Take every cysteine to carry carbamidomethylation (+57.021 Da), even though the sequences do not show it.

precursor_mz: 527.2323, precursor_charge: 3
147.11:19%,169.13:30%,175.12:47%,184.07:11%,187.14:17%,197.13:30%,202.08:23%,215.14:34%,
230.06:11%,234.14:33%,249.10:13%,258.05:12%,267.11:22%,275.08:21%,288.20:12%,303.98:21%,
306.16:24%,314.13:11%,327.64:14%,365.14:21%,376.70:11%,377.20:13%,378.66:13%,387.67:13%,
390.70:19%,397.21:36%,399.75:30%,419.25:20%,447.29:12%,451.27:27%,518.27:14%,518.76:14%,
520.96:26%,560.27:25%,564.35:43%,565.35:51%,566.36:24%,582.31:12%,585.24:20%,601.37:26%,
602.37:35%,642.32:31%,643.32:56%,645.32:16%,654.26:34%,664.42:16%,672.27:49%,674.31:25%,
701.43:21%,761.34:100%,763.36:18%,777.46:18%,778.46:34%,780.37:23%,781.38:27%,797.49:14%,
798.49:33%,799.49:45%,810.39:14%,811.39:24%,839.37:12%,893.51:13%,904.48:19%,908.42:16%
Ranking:
* EHGFNSFSNYYSK [near certain]
Mods: none
Chemical formula: C72H94N18O23
Calculated monoisotopic mass: 1578.6739 Da
Precursor mass error: +0.7 ppm
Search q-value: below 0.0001
Protein: Store-operated calcium entry-associated regulatory factor (SARAF, Q08E24)
Protein's organism: Bos taurus
Stretches of unproven order: E1-H2, G3-N5
Peak assignments: 147.11: y1; 234.14: y2; 397.21: y3; 560.27: y4; 674.31: y5; 761.34: y6; 908.42: y7; 267.11: b2; 585.24: b5; 672.27: b6; 249.10: b2-H2O; 654.26: b6-H2O; 327.64: b6-H2O(2+); 365.14: int(SNY)

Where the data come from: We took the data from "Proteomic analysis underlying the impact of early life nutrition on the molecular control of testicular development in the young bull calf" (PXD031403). The specimen is from Bos taurus. The sample: material: testes parenchyma. Digestion enzyme: trypsin. Mass spectrometer Q Exactive, fragmentation HCD.